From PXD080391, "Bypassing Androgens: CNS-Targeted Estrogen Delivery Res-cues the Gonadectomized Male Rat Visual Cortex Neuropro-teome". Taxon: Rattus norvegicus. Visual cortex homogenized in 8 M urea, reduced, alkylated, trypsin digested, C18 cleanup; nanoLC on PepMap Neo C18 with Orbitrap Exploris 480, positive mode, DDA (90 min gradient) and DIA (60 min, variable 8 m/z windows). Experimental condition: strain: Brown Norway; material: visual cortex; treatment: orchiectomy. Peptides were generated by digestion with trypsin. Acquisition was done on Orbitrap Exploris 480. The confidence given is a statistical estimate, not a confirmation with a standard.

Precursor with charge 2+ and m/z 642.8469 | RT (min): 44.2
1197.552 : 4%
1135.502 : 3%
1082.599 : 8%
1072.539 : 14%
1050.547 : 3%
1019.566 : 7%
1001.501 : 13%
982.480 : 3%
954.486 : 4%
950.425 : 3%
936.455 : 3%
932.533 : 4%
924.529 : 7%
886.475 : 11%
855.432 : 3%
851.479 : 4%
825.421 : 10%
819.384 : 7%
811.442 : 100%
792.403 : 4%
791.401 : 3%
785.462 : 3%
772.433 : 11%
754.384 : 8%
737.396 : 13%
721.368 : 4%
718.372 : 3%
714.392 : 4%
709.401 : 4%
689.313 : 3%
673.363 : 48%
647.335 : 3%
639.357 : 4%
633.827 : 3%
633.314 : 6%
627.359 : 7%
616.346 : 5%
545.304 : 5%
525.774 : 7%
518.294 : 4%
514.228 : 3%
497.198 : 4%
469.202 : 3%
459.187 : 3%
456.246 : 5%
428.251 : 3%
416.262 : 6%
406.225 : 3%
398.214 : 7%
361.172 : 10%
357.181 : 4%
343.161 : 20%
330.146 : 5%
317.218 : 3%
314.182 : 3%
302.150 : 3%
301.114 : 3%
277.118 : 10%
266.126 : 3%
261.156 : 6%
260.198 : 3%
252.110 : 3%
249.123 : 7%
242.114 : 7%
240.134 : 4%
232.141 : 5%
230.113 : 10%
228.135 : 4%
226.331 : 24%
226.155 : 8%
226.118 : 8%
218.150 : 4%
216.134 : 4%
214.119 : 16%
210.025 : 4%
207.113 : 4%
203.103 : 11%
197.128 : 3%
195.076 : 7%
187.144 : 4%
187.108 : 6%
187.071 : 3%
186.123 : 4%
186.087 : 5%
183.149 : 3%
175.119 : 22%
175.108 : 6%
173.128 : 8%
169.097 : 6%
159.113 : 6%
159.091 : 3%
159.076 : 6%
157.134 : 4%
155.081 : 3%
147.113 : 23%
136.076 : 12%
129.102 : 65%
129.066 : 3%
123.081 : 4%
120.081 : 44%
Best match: TTGTIPSPQNLR (confidence 99%)
Modifications: none
Monoisotopic mass: 1283.6834 Da
From protein: MAGUK p55 subfamily member 3 (Mpp3, O88954)
Residues: 301-312
Organism: Rattus norvegicus
Observed mass: 1283.679 Da
Residues whose order the peaks leave open: G3-T4, P8-L11
Annotated peaks:
175.108  a2
175.119  y1
203.103  b2
242.114  b3-H2O
343.161  b4-H2O
361.172  b4
406.225  y7^2
456.246  b5-H2O
627.359  y5
714.392  y6
811.442  y7
924.529  y8
1082.599  y10
Further peaks fit a co-eluting peptide: VNADNVGAEALGR, charge 2, m/z 643.33; its peaks: b2 214.119, y2 232.141, y4 416.262, b5 514.228, y5 545.304, y6 616.346, y7 673.363, y8 772.433, y9 886.475, y10 1001.501, y11 1072.539